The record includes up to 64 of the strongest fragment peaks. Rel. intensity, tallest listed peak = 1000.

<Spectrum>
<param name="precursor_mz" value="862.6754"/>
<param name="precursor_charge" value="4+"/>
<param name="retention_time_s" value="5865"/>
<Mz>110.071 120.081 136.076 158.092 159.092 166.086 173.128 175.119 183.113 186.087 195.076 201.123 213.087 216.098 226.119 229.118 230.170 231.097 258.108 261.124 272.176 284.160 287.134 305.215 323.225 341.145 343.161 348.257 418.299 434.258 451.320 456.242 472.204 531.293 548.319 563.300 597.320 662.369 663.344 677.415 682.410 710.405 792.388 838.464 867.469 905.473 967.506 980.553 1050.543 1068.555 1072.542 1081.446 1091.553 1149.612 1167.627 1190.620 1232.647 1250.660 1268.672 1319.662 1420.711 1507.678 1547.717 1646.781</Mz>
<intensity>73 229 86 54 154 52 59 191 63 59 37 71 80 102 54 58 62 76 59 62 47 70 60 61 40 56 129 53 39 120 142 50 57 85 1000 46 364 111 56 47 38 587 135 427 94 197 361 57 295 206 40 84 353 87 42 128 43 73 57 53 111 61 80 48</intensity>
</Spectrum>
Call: (tmtpro)-EEVPEEAFPGATGPLLPQVTPMEASEMMR, 60%; alternatively other, 40%
Neutral mass: 3446.672 Da
Ion assignments: {"120.081": "imm F", "175.119": "y1", "434.258": "b1", "662.369": "b3", "1081.446": "y9", "305.215": "tag ion", "158.092": "y1-NH3", "563.300": "b2"}

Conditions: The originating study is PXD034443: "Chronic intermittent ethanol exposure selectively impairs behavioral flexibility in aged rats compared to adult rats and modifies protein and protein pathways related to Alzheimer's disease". organism=Rattus norvegicus. Sample conditions: material: hippocampus; time: young adult (8 weeks old at start); tmt mix: ethanol gavage and water gavage rats; fraction: 15. Digestion was done with trypsin. Instrument: Q Exactive HF.